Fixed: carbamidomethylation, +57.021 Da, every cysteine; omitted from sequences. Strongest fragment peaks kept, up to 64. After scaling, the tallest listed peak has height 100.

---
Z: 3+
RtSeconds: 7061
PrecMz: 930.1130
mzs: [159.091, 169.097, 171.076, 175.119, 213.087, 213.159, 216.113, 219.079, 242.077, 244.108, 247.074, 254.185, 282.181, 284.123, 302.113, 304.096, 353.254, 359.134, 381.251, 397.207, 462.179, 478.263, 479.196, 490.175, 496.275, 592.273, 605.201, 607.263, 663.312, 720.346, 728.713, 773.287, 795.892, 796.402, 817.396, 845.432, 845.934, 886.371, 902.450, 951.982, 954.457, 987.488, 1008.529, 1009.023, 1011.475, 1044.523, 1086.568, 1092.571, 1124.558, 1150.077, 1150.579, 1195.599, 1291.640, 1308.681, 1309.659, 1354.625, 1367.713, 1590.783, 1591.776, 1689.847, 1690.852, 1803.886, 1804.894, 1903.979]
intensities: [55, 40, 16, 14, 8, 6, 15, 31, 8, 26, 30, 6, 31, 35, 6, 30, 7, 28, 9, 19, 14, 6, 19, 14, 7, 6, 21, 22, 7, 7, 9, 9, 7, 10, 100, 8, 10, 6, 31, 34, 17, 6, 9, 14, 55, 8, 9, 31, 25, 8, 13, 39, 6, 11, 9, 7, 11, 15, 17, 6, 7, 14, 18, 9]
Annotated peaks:
y(8)	817.396
imm W	159.091
y(10)	1011.475
int(PA)	169.097
y(12)	1195.599
int(DPA)	284.123
y(20)^2+	951.982
y(23)^2+	1092.571
int(PAI)	282.181
a(2)	219.079
y(19)^2+	902.450
b(2)	247.074
b(3)	304.096
int(GWD)	359.134
int(GW)	244.108
y(11)	1124.558
y(6)	607.263
b(5)	605.201
int(DPAI)	397.207
y(19) iso1	1804.894
y(17) iso1	1591.776
y(9)	954.457
y(17)	1590.783
int(GW-28)	216.113
y(21)^2+ iso1	1009.023
y(4)-17	462.179
y(19)	1803.886
b(4)	490.175
y(1)	175.119
y(24)^2+ iso1	1150.579
y(13)	1308.681
y(18)^2+ iso1	845.934
int(PAIV)	381.251
y(21)^2+	1008.529
b(7)	773.287
y(18)^2+	845.432
int(DP)	213.087
y(24)^2+	1150.077
y(17)^2+	795.892
y(7)	720.346
y(18) iso1	1690.852
int(WD)	302.113
b(8)	886.371
int(IV)	213.159
y(18)	1689.847
Likeliest peptide: DMGWDPAIVNVN(-17.03)GGAIAIGHPIGASGCR (0.70)
Precursor neutral mass: 2787.317 Da

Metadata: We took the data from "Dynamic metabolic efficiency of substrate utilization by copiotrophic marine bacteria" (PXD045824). Species in the dataset: Alteromonas macleodii and Ruegeria pomeroyi DSS-3. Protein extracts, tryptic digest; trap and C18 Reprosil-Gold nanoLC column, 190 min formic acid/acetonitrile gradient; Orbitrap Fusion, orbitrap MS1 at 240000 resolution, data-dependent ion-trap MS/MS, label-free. Sample conditions: strain: DSS-3; material: cells; medium: acetate. Digest: trypsin. Which instrument? Orbitrap Fusion.